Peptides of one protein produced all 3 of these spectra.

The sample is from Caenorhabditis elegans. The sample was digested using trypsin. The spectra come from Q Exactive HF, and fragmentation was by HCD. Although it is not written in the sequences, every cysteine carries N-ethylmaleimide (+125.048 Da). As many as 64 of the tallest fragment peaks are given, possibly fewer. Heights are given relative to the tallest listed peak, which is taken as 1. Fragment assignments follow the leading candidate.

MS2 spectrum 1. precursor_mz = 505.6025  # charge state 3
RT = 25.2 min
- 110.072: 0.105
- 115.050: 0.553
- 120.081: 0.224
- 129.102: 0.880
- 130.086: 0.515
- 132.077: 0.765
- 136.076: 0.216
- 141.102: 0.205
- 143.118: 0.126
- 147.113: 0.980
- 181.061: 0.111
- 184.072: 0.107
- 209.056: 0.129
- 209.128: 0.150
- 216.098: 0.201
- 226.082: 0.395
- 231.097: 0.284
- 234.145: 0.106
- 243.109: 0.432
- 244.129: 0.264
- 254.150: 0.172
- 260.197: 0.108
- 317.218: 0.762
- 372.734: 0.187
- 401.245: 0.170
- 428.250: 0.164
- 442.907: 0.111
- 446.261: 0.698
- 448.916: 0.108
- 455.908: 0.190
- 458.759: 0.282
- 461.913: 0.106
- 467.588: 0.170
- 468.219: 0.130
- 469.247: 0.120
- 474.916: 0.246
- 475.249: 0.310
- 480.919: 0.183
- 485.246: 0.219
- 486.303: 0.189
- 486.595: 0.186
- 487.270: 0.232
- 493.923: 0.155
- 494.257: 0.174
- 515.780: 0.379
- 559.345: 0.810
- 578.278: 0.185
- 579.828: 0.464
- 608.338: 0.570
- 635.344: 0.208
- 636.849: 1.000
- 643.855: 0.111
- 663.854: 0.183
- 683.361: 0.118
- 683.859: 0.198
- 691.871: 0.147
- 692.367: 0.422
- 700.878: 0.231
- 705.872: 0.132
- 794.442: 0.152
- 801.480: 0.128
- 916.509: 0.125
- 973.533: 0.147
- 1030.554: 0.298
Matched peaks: 147.113 is y1 +K | 260.197 is y2 +I | 317.218 is y3 +G | 446.261 is y4 +E | 559.345 is y5 +L | 801.480 is y6 +K(gg) | 401.245 is y6++ | 916.509 is y7 +D | 458.759 is y7++ | 973.533 is y8 +G | 487.270 is y8++ | 1030.554 is y9 +G | 515.780 is y9++ | 636.849 is y10++ +K(gg) | 700.878 is y11++ +Q | 467.588 is y11+++ | 243.109 is b2 +NQ | 485.246 is b3 +K(gg) | 129.102 is y1-H2O | 130.086 is y1-NH3 | 428.250 is y4-H2O | 691.871 is y11-H2O++ | 692.367 is y11-NH3++ | 226.082 is b2-NH3 | 468.219 is b3-NH3 | 115.050 is int. GG
Shortlist:
  NQK(gg)GGDK(gg)LEGIK (good)

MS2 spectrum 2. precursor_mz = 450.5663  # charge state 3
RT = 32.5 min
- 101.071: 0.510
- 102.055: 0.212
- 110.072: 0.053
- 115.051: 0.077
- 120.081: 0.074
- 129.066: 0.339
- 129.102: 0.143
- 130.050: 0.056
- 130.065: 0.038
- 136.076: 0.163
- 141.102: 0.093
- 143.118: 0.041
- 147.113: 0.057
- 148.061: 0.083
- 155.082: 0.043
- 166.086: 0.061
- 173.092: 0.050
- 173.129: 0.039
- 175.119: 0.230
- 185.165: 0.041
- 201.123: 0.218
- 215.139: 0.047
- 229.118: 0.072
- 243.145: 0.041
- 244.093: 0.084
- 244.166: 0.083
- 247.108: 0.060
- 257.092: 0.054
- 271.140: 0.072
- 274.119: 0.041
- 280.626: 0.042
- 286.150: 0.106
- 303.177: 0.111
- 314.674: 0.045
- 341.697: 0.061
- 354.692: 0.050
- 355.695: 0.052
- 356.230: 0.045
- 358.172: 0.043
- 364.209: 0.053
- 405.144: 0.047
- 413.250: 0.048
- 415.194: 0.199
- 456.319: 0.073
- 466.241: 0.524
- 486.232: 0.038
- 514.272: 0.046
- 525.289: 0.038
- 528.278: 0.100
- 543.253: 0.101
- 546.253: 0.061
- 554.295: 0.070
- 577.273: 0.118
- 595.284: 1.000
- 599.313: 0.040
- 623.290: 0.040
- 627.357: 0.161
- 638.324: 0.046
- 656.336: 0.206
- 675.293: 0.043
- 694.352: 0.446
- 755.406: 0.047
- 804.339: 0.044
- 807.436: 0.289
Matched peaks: 175.119 is y1 +R | 303.177 is y2 +Q | 466.241 is y3 +Y | 595.284 is y4 +E | 694.352 is y5 +V | 807.436 is y6 +L | 525.289 is y7++ +K(gg) | 129.066 is b2 +GA | 244.093 is b3 +D | 543.253 is b5 +GK(gg) | 656.336 is b6 +L | 755.406 is b7 +V | 286.150 is y2-NH3 | 577.273 is y4-H2O | 638.324 is b6-H2O | 101.071 is a2 | 201.123 is int. VE-CO | 229.118 is int. VE | 356.230 is int. K(gg)L | 413.250 is int. GK(gg)L | 415.194 is int. DGK(gg) | 486.232 is int. ADGK(gg) | 528.278 is int. DGK(gg)L | 102.055 is Imm-E | 136.076 is Imm-Y
Shortlist:
  GADGK(gg)LVEYQR (firm)

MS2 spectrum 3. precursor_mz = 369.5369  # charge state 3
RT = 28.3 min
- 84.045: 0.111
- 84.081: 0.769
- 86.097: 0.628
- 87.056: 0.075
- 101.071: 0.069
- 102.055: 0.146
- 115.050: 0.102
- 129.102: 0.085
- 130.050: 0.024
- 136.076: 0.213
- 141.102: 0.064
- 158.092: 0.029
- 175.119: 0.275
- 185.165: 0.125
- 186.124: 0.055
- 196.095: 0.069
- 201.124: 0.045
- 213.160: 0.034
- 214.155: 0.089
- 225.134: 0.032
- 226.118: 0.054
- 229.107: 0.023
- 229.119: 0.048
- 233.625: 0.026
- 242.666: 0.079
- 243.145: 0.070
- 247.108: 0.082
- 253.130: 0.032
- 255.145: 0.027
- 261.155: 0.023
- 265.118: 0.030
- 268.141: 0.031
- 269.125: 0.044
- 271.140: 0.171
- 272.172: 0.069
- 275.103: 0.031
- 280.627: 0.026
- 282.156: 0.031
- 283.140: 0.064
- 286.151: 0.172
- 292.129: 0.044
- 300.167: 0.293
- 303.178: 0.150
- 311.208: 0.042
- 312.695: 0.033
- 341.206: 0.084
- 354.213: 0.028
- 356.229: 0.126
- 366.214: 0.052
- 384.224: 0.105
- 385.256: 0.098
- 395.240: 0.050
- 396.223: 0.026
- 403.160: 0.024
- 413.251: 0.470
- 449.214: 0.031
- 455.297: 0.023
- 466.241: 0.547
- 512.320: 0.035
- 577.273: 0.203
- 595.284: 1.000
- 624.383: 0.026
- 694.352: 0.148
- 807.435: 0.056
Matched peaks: 175.119 is y1 +R | 303.178 is y2 +Q | 466.241 is y3 +Y | 233.625 is y3++ | 595.284 is y4 +E | 694.352 is y5 +V | 807.435 is y6 +L | 300.167 is b2 +GK(gg) | 413.251 is b3 +L | 512.320 is b4 +V | 158.092 is y1-NH3 | 286.151 is y2-NH3 | 449.214 is y3-NH3 | 577.273 is y4-H2O | 282.156 is b2-H2O | 283.140 is b2-NH3 | 395.240 is b3-H2O | 396.223 is b3-NH3 | 272.172 is a2 | 385.256 is a3 | 185.165 is int. LV-CO | 201.124 is int. VE-CO | 213.160 is int. LV | 229.119 is int. VE | 292.129 is int. YQ | 356.229 is int. K(gg)L | 455.297 is int. K(gg)LV | 84.045 is Imm-E-H2O | 86.097 is Imm-L/I | 101.071 is Imm-Q | 102.055 is Imm-E | 136.076 is Imm-Y
Shortlist:
  GK(gg)LVEYQR (firm)

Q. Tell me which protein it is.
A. BRCA1-associated protein homolog 2 (brap-2, Q95QN6).

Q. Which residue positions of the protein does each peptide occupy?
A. GADGKLVEYQR (374-384), GKLVEYQR (377-384), NQKGGDKLEGIK (394-405).

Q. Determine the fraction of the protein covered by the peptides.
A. covered=23; length=590 residues; coverage=4%